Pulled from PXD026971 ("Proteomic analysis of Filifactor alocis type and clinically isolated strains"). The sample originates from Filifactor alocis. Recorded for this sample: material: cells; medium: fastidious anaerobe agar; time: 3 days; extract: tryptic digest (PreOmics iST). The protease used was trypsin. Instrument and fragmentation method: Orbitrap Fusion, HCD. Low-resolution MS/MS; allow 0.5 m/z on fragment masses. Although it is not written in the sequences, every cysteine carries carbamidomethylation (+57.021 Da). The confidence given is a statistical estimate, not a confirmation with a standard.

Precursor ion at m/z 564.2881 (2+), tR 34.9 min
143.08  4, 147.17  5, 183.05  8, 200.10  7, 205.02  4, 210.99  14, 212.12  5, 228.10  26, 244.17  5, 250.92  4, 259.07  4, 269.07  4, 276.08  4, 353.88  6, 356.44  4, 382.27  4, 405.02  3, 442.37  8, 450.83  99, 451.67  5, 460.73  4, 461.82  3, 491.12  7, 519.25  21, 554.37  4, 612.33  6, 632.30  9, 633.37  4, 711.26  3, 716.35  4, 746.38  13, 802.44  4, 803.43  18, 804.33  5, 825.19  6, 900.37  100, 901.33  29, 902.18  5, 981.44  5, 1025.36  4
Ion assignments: 147.17 is y1+, 200.10 is a2+, 210.99 is b2-NH3+, 228.10 is b2+, 259.07 is y2-NH3+, 276.08 is y2+, 382.27 is b4+, 450.83 is y9++, 519.25 is y5+, 632.30 is y6+, 633.37 is y6+ iso1, 746.38 is y7+, 803.43 is y8+, 804.33 is y8+ iso1, 900.37 is y9+, 901.33 is y9+ iso1, 981.44 is b10+
Rank 1: INPGNIGGEEK
Chance of being right: 99%
Formula: C47H78N14O18
Precursor error: -0.2 ppm
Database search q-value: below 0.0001
From protein: 4-hydroxy-3-methylbut-2-en-1-yl diphosphate synthase (flavodoxin) (ispG, D6GRA8)
Species: Filifactor alocis
Order not fixed by the main ion series: I1-N2, G7-E9